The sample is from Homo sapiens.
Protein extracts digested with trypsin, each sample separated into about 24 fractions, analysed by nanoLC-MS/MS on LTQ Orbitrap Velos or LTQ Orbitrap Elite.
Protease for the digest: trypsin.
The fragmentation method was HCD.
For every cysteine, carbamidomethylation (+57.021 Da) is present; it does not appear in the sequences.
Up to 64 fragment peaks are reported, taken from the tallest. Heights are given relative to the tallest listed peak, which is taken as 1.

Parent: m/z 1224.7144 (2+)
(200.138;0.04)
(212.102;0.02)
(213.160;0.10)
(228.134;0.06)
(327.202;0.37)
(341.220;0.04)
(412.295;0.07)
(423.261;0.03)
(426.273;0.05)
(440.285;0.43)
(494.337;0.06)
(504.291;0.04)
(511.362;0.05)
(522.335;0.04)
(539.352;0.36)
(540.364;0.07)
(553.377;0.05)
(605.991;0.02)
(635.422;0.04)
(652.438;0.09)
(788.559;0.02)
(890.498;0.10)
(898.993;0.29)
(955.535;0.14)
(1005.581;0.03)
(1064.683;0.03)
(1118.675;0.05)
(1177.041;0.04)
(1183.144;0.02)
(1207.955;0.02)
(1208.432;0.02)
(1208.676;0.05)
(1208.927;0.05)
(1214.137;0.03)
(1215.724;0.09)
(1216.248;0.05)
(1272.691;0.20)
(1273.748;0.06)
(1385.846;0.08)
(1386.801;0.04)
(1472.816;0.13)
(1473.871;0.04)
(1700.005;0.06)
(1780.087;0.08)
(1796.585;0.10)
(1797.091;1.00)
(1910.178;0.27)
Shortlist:
  VLNLVLPNLSLGPIDSSVLSRNK | 0.90
Mods: none
Monoisotopic mass: 2447.4112 Da
From protein: Monoglyceride lipase (MGLL, Q99685)
Observed mass: 2447.414 Da
Assigned peaks:
(200.138;0.04) int LN-CO
(212.102;0.02) int PN
(213.160;0.10) b2
(228.134;0.06) int LN
(327.202;0.37) b3
(341.220;0.04) int LNL
(412.295;0.07) none
(423.261;0.03) b4-NH3
(426.273;0.05) none
(440.285;0.43) b4
(494.337;0.06) none
(504.291;0.04) y4
(511.362;0.05) a5
(522.335;0.04) none
(539.352;0.36) b5
(540.364;0.07) none
(553.377;0.05) none
(605.991;0.02) none
(635.422;0.04) none
(652.438;0.09) b6
(788.559;0.02) none
(890.498;0.10) y8
(898.993;0.29) y17(2+)
(955.535;0.14) y18(2+)
(1005.581;0.03) none
(1064.683;0.03) none
(1118.675;0.05) none
(1177.041;0.04) none
(1183.144;0.02) none
(1207.955;0.02) none
(1208.432;0.02) none
(1208.676;0.05) none
(1208.927;0.05) none
(1214.137;0.03) none
(1215.724;0.09) none
(1216.248;0.05) none
(1272.691;0.20) y12
(1273.748;0.06) none
(1385.846;0.08) none
(1386.801;0.04) none
(1472.816;0.13) y14
(1473.871;0.04) none
(1700.005;0.06) none
(1780.087;0.08) none
(1796.585;0.10) none
(1797.091;1.00) none
(1910.178;0.27) none